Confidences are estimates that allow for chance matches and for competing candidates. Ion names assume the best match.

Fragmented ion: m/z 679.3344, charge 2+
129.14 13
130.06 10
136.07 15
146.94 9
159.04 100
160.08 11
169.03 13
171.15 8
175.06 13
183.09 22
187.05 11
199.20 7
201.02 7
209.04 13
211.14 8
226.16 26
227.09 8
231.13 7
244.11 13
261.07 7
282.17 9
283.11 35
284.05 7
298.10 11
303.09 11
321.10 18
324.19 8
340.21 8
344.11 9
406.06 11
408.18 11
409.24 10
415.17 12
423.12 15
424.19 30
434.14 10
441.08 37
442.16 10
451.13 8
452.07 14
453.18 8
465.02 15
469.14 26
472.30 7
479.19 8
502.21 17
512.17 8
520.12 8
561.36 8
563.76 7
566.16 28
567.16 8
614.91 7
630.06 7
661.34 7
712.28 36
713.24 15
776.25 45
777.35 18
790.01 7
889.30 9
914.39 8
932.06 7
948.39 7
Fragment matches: [(146.94, "y1"), (261.07, "y2"), (408.18, "y3"), (479.19, "y4"), (566.16, "y5"), (340.21, "y6²⁺"), (776.25, "y7"), (889.30, "y8"), (226.16, "b2"), (283.11, "b3"), (469.14, "b4"), (129.14, "y1-H2O"), (244.11, "y2-NH3"), (209.04, "b2-NH3"), (451.13, "b4-H2O"), (452.07, "b4-NH3"), (441.08, "a4"), (159.04, "immonium W"), (567.16, "y5+i"), (777.35, "y7+i")]
Interpretation: (-17.03)-QNGWLPISAM(+15.99)NK
Certainty: very strong, 99%
Modifications: ammonia loss on the N-terminus and oxidation on M10
Chemical formula: C60H92N16O18S
Precursor error: +3.4 ppm
Share of listed intensity explained: 47%
Cleavages seen: 10 of 11

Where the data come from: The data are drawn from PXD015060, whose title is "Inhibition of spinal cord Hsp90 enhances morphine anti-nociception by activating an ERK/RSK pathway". Taxonomy: Mus musculus. Experimental condition: material: spinal cord lysate; extract: SDS-PAGE gel slice, in-gel trypsin digest. The mass spectrometer was Orbitrap Fusion Lumos. Fragment m/z values are accurate only to about 0.5.